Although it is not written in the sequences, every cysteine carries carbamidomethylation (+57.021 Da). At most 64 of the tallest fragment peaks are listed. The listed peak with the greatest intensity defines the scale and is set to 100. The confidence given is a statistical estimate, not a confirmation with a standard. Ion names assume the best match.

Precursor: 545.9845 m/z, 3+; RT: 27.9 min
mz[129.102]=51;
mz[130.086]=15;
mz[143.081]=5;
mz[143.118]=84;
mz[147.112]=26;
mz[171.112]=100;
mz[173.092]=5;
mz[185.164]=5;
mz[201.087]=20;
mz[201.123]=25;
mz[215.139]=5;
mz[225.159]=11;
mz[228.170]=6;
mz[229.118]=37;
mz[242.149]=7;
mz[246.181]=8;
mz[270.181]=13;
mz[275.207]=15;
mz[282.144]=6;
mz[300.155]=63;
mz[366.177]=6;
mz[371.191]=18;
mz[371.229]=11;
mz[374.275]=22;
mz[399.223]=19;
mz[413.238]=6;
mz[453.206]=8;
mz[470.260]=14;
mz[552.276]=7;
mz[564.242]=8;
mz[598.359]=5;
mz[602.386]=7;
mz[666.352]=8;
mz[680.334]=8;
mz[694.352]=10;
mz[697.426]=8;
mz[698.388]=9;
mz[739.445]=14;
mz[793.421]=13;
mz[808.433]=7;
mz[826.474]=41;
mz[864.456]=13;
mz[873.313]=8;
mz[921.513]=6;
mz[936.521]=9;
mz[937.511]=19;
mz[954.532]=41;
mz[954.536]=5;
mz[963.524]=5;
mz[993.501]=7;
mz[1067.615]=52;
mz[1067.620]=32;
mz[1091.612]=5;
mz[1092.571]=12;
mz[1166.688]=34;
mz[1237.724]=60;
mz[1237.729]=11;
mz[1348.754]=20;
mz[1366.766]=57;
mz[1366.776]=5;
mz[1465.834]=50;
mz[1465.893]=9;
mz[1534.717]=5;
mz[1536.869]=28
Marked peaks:
mz,ion
147.112,y1 +K
275.207,y2 +K
374.275,y3 +V
602.386,y5 +LD
739.445,y6 +H
826.474,y7 +S
954.536,y8 +Q
1067.620,y9 +I
1166.688,y10 +V
1237.724,y11 +A
1366.766,y12 +E
1465.834,y13 +V
1536.869,y14 +A
171.112,b2 +VA
270.181,b3 +V
399.223,b4 +E
470.260,b5 +A
129.102,y1-18
130.086,y1-17
936.521,y8-18
937.511,y8-17
1348.754,y12-18
143.118,a2
371.229,a4
173.092,internal EA-28
201.087,internal EA
201.123,internal VE-28
228.170,internal VK
229.118,internal VE
242.149,internal IQ
282.144,internal AVE-18
300.155,internal AVE
366.177,internal HLD
371.191,internal AVEA
413.238,internal EAVI
453.206,internal SHLD
Match: VAVEAVIQSHLDVKK
Posterior probability: 99%
Molecular formula: C73H126N20O22
Calculated mass: 1634.9356 Da
Intensity explained: 76%
Backbone bonds with an ion: 13 of 14
Protein match: Partner and localizer of BRCA2 (PALB2, Q86YC2)
Position in protein: 423-437
Measured neutral mass: 1634.932 Da
Order taken from the database: L11-D12

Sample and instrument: In terms of species, the sample is from Homo sapiens. The digest was prepared with trypsin. Measured on Q Exactive (HCD).